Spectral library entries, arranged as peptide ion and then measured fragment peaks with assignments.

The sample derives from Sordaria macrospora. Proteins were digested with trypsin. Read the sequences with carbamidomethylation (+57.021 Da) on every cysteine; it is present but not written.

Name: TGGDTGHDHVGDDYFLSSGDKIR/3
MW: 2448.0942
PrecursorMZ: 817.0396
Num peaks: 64
175.119 7 y1
216.098 1 b3
233.165 1
253.092 1 int HD
331.126 5 b4
372.705 1 y7-H2O^2+
416.297 16 y3
423.151 2
475.211 2
489.204 4 b6
531.325 2 y4
558.273 1
575.227 3 b12^2+
588.349 14 y5
593.815 1
624.242 3
626.248 3 b7
675.378 29 y6
691.271 1
700.777 4
714.775 5
737.791 1
741.279 4 b8
745.388 3 y7-NH3
762.408 100 y7
764.811 1
765.302 2
773.811 3
774.310 8
778.803 1 b15-H2O^2+
788.310 6
811.367 3 precursor-NH3^3+
819.332 2
834.318 1
844.847 1
850.342 2 a9
855.412 4
857.472 2 y8-H2O
875.494 70 y8
878.333 14 b9
912.930 1
934.360 1
949.396 1
977.397 6 b10
981.455 1
1009.962 3
1022.561 40 y9
1060.486 4
1146.502 1
1149.434 1 b12
1150.448 1 b12 M+1
1185.609 8 y10
1246.473 7 b13-H2O
1264.491 62 b13
1300.644 3 y11
1301.625 4
1399.544 18 a14
1409.527 8 b14-H2O
1416.670 1
1427.537 39 b14
1472.701 11 y13
1572.754 2
1574.591 26 b15
1687.684 5 b16
Certainty: confident, 99%

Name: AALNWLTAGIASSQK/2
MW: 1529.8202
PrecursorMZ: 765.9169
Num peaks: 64
115.084 4 a2
120.081 3
129.103 6 y1-H2O
130.086 2 y1-NH3
136.075 3
143.081 8 b2
147.113 5 y1
159.091 11 immonium W
173.129 3
200.140 2 int LN-CO
211.144 6
228.134 16 int LN
256.166 10 b3
258.145 4 y2-NH3
259.123 2
273.134 9
275.171 5 y2
284.140 2
299.170 5 int ALN
300.118 2
325.187 5
327.166 2
353.180 2 b4-NH3
362.204 12 y3
369.189 2
370.208 11 b4
372.164 3
414.211 13 int LNW
426.176 2
438.270 3
443.201 4
449.234 21 y4
468.223 6
482.279 4
485.249 2 int ALNW
511.265 11
520.272 22 y5
528.291 8 a5
539.259 17 b5-NH3
553.317 2
556.287 12 b5
601.249 12
624.349 7
633.353 6 y6
652.340 6 b6-NH3
669.372 3 b6
690.378 38 y7
699.435 5
753.388 5 b7-NH3
757.398 7 precursor-NH3^2+
761.414 34 y8
800.479 8
844.451 3 y9-H2O
862.461 100 y9
898.458 3
913.563 2
914.564 7
957.526 7
975.546 75 y10
1113.671 2
1114.676 8
1161.625 34 y11
1275.653 13
1388.737 2
Certainty: confident, 99%

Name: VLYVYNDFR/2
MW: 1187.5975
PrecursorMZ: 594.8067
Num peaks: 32
86.097 34 immonium L/I
120.081 1 immonium F
126.449 1
126.469 1
136.075 53 immonium Y
158.092 1 y1-NH3
175.119 6 y1
185.164 72 a2
213.160 48 b2
235.144 35 int YV-CO
249.160 7 int LY-CO
263.139 11 int YV
277.154 4 int LY
305.159 1 y2-NH3
322.187 62 y2
331.201 7
362.203 1
376.222 19 b3
393.140 3 int YND
437.211 4 y3
447.298 1
534.231 2 y4-NH3
551.257 12 y4
697.292 5 y5-NH3
714.320 88 y5
796.356 1 y6-NH3
813.388 57 y6
856.519 1
959.413 3
976.453 100 y7
977.469 7
1089.533 8 y8
Certainty: confident, 99%

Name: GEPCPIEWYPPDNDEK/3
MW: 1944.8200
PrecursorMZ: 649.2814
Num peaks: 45
136.066 8
137.079 4
141.065 5
147.112 1 y1
159.077 7 a2
159.092 13 immonium W
183.149 5 int PI-CO
187.070 5 b2
187.087 2 y3-H2O^2+
196.892 3
211.143 2 int PI
230.096 5 int PC-CO
258.091 16 int PC
258.143 5 y2-H2O
260.106 1
276.155 6 y2
301.798 3
322.155 1
340.187 9 int PIE
408.185 1
424.184 1 int PPDN
440.232 3
442.156 4 int PDND
468.228 8 int PCPI
505.223 3 y4
526.264 6 int PIEW
539.210 18 int PPDND
597.272 11 int PCPIE
620.254 3 y5
654.279 1 b6
668.248 4 int PPDNDE
686.265 8
717.304 33 y6
755.343 3
783.340 14 b7
796.351 5 y7-H2O
797.337 5 y7-NH3
814.358 100 y7
947.421 1
969.403 4 b8
970.418 5
977.416 5 y8
1133.463 2
1293.508 1
1503.676 1
Certainty: confident, 99%